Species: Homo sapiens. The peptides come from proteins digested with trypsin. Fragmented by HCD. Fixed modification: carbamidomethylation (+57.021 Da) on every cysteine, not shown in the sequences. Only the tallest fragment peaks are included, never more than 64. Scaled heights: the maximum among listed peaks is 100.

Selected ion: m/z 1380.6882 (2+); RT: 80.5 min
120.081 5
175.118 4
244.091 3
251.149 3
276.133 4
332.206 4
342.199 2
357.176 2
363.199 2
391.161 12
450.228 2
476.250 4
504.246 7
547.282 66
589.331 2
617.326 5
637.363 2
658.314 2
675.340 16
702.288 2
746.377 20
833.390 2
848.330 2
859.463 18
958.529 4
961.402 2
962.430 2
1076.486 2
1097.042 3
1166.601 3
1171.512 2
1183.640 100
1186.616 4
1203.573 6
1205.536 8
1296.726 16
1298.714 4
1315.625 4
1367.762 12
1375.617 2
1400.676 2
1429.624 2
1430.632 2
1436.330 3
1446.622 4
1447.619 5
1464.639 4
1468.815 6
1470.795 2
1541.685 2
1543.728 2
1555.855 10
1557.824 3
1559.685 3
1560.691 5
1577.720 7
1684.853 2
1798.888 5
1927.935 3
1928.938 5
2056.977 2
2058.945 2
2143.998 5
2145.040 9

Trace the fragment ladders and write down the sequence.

The neutral mass is 2759.362 Da for the 2+ precursor at m/z 1380.6882.

y series, read from the C-terminus, starting from water plus a proton (19.018):
y1 175.118: +156.100 = R
y3 363.199: +188.081 = a gap that fits G + M, or S + T (order open)
y4 450.228: +87.029 = S
y5 547.282: +97.054 = P
y6 675.340: +128.058 = Q
y7 746.377: +71.037 = A
y8 859.463: +113.086 = L/I
y9 958.529: +99.066 = V
y11 1183.640: +225.111 = a gap that fits P + Q (order open)
y12 1296.726: +113.086 = L/I
y13 1367.762: +71.036 = A
y14 1468.815: +101.053 = T
y15 1555.855: +87.040 = S
Beyond the last y ion, up to the whole peptide (MH+): 1204.51 = a stretch that the mass alone does not identify

The b ions, taken from the N-terminus, build up from a proton (1.007):
b2 276.133: +275.126 = a gap that fits F + Q, or K + M(+15.99) (order open)
b3 391.161: +115.028 = D
b4 504.246: +113.085 = L/I
b5 617.326: +113.080 = L/I
b7 833.390: +216.064 = a gap that fits D + T, or E + S (order open)
b8 962.430: +129.040 = E
b9 1076.486: +114.056 = N
b10 1205.536: +129.050 = E
b(n) 1464.639: +259.103 = a gap that fits C(+57.02) + V, or M + Q (order open)
b(n) 1577.720: +113.081 = L/I

So far the sequence reads [275.126 Da]DLL[216.064 Da]ENESTAL[225.111 Da]VLAQPS[188.081 Da]R, with masses in place of the unread parts. L stands for leucine or isoleucine, which have the same mass.

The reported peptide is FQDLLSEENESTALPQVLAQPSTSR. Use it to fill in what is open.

- FQ: calculated 275.127, observed 275.126
- SE: calculated 216.075, observed 216.064
- PQ: calculated 225.111, observed 225.111
- TS: calculated 188.080, observed 188.081
Its calculated mass is 2759.361 Da, and the precursor gives 2759.362.

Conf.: 0.99
Annotated peaks:
120.081 F immonium
175.118 y(1)
244.091 internal-QD
276.133 b(2)
342.199 internal-DLL
357.176 internal-QDL
363.199 y(3)
391.161 b(3)
450.228 y(4)
476.250 a(4)
504.246 b(4)
547.282 y(5)
589.331 a(5)
617.326 b(5)
637.363 internal-PQVLAQ
658.314 y(6)-NH3
675.340 y(6)
746.377 y(7)
833.390 b(7)
859.463 y(8)
958.529 y(9)
962.430 b(8)
1076.486 b(9)
1166.601 y(11)-NH3
1183.640 y(11)
1205.536 b(10)
1296.726 y(12)
1367.762 y(13)
1375.617 b(12)-H2O
1446.622 b(13)-H2O
1447.619 b(13)-NH3
1464.639 b(13)
1468.815 y(14)
1555.855 y(15)
1560.691 b(14)-NH3
1577.720 b(14)
1684.853 y(16)
1927.935 y(18)
1928.938 y(18) iso1
2056.977 y(19)